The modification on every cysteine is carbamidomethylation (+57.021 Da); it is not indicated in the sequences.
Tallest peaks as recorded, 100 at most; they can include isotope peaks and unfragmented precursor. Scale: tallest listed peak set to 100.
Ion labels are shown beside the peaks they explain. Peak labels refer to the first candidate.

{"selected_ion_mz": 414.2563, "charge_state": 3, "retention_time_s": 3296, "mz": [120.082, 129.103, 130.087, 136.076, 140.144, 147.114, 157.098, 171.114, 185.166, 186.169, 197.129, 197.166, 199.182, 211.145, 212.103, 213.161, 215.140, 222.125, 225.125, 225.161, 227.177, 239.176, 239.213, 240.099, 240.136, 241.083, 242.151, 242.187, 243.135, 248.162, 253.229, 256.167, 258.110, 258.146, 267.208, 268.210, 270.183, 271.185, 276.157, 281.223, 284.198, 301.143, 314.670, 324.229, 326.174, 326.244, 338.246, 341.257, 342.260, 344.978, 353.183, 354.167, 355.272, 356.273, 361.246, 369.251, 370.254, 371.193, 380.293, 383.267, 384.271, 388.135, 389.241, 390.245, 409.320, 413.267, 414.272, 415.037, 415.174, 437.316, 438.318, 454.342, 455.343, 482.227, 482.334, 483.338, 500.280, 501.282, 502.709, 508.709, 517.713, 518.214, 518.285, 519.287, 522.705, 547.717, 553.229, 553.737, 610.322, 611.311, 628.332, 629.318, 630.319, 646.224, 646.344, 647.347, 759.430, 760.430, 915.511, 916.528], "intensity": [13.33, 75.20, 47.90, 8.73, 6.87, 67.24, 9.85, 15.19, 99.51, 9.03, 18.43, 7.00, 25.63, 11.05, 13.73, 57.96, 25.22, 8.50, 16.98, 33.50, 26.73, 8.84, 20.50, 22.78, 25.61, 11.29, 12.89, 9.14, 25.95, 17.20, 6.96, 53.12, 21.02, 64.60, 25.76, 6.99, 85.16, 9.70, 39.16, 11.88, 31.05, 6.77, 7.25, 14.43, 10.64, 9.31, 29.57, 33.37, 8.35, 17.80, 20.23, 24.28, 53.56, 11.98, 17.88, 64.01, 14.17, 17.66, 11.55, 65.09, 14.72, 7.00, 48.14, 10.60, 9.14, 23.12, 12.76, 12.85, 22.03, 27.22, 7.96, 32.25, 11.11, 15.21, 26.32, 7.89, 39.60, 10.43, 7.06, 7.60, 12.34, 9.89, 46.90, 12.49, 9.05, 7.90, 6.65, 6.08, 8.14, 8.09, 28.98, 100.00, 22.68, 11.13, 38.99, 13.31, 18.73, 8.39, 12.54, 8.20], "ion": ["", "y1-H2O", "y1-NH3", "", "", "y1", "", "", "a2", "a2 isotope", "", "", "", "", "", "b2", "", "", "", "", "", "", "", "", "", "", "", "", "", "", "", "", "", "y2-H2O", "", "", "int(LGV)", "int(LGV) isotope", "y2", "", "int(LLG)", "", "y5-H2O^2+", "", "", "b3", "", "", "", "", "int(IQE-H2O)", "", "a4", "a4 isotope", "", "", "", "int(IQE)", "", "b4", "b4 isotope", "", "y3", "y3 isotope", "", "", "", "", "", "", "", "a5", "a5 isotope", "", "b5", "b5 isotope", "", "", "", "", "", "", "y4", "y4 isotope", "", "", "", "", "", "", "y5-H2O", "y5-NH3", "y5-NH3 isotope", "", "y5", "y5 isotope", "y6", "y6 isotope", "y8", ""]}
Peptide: VLLGVIQELEK
P(correct): 0.99
Modifications: none
Molecular formula: C57H101N13O17
Calculated mass: 1239.7438 Da
Observed mass: 1239.747 Da
Order not shown by the fragments: V1-L2

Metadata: Material from Homo sapiens was analysed. Peptides were generated by digestion with trypsin. Acquired with HCD fragmentation.